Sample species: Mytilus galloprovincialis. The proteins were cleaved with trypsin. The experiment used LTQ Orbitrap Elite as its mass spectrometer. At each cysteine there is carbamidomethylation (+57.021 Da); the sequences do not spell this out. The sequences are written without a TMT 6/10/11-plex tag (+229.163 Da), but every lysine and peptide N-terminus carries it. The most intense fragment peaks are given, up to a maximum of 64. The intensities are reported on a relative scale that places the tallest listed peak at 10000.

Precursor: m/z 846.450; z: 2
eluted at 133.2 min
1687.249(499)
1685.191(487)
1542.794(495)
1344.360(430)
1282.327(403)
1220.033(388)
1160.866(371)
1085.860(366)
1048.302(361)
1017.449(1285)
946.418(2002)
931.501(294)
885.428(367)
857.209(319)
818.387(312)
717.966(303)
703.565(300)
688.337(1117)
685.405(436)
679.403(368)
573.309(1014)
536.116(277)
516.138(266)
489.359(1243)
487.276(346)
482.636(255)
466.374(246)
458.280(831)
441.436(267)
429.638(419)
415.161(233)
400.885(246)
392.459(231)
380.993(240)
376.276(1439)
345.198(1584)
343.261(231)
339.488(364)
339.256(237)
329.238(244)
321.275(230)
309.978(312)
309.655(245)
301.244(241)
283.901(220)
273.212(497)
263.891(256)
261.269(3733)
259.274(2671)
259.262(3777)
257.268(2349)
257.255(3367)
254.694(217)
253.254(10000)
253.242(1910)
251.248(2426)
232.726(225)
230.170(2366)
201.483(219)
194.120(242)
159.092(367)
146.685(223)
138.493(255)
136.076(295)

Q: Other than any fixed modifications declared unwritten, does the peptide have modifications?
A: No, none.

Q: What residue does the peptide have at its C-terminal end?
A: K, that is, lysine.

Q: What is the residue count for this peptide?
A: Peptide length = 10 residues.

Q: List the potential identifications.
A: DIDDEEAWIK, 0.99

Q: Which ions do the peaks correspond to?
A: [(376.28, "y1"), (489.36, "y2"), (345.20, "b1"), (458.28, "b2"), (573.31, "b3"), (688.34, "b4"), (946.42, "b6"), (1017.45, "b7"), (159.09, "imm W"), (230.17, "intact tag")]

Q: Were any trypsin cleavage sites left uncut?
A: No site was missed.